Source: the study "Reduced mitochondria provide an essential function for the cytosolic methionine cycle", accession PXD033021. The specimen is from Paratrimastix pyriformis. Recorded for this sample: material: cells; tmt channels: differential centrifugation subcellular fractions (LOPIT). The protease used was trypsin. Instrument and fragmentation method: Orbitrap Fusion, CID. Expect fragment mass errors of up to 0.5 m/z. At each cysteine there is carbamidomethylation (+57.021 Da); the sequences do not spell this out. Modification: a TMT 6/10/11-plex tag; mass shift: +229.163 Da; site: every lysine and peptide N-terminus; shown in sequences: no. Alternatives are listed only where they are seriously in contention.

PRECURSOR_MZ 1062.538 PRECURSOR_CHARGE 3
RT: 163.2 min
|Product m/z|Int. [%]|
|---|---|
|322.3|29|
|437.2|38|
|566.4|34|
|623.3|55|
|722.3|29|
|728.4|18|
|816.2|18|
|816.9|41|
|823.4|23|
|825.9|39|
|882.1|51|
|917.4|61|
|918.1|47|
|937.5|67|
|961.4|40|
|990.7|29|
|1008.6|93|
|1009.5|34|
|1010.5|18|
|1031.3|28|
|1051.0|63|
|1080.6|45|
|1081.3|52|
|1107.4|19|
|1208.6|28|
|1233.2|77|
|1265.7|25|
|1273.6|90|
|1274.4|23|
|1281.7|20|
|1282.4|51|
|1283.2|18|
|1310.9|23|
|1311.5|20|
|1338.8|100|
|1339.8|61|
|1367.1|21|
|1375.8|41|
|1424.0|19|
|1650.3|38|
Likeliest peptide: TGQLSWSDSFPTLLASGTVANTVGEDFR, 99%
Protein: Sec16 Sec23-binding domain-containing protein (PAPYR_5208, A0ABQ8ULS4)
Species: Paratrimastix pyriformis
Observed mass: 3184.592 Da
Marked peaks: y2 at 322.3 | y3 at 437.2 | y4 at 566.4 | y5 at 623.3 | y6 at 722.3 | y7 at 823.4 | b14^2 at 882.1 | b15^2 at 917.4 | y8 at 937.5 | b16^2 at 961.4 | y9 at 1008.6 | y9 iso1 at 1009.5 | b18-H2O^2 at 1031.3 | b19-H2O^2 at 1080.6 | y11 at 1208.6 | y12 at 1265.7 | b23^2 at 1282.4 | b24^2 at 1310.9 | b10 at 1338.8 | b10 iso1 at 1339.8 | b26-H2O^2 at 1424.0